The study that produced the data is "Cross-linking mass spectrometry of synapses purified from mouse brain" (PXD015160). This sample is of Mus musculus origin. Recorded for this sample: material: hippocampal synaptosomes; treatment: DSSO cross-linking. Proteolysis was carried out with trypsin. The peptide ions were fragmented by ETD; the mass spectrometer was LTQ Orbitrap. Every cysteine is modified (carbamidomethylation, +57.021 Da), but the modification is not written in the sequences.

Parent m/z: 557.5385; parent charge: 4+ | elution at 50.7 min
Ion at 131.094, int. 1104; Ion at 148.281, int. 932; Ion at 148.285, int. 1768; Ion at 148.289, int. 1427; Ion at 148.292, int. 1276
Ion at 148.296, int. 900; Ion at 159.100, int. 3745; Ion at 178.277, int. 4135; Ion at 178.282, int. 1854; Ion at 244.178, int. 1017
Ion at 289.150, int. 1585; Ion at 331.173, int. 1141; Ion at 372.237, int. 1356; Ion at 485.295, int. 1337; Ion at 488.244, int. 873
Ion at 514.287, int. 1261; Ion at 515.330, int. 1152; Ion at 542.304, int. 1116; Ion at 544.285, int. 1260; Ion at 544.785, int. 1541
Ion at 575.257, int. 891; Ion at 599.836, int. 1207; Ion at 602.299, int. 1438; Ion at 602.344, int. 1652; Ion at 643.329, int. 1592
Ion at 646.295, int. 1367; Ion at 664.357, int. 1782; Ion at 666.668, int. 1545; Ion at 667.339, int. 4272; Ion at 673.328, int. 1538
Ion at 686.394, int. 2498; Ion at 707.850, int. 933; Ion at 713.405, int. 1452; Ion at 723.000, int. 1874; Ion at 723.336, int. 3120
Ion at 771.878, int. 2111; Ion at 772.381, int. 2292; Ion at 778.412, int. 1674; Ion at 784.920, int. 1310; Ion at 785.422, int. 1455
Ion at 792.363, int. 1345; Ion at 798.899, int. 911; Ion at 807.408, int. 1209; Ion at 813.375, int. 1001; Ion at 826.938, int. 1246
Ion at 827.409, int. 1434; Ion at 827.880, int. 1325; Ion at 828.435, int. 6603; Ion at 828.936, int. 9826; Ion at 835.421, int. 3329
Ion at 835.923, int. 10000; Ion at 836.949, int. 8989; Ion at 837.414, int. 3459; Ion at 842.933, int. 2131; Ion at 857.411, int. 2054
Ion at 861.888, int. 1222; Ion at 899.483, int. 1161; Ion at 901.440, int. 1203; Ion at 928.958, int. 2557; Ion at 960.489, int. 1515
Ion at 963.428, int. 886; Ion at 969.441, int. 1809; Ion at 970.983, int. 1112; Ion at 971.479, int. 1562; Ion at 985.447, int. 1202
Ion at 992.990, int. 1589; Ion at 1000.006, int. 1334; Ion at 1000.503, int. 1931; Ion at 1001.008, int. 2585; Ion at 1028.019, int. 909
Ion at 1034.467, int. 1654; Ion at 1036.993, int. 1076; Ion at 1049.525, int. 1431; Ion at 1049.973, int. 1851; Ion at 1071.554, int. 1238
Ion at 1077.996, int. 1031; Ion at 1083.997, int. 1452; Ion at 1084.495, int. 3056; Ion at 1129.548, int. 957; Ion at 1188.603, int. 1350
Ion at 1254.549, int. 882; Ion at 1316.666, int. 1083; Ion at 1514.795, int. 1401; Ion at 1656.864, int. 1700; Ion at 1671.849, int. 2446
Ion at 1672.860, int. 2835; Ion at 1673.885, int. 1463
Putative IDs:
1. RIVENGQERVEVEEDGQLK	99%
Mods: none
Chemical formula: C92H155N29O35
Monoisotopic mass: 2226.1240 Da
Explained intensity: 20%
Backbone bonds with an ion: 12 of 18
Protein: DnaJ homolog subfamily B member 6 (Dnajb6, O54946)
Taxon: Mus musculus
Precursor neutral mass: 2226.125 Da
Residues the ladder does not order: R1-E4, N5-G6, V12-E13, D15-G16
Identified fragments: z1+ = 131.094 | z2+ = 244.178 | z3+ = 372.237 | z5+ = 544.285 | z6+ = 673.328 | z8+ = 901.440 | z10+ = 1129.548 | z11++ = 643.329 | z12++ = 707.850 | z13++ = 771.878 | z15++ = 857.411 | c4+ = 515.330 | c6+ = 686.394 | c10++ = 599.836 | c11++ = 664.357 | c13++ = 778.412 | c14++ = 842.933 | c16++ = 928.958 | c17++ = 992.990 | c18++ = 1049.525 | z13++ isotope = 772.381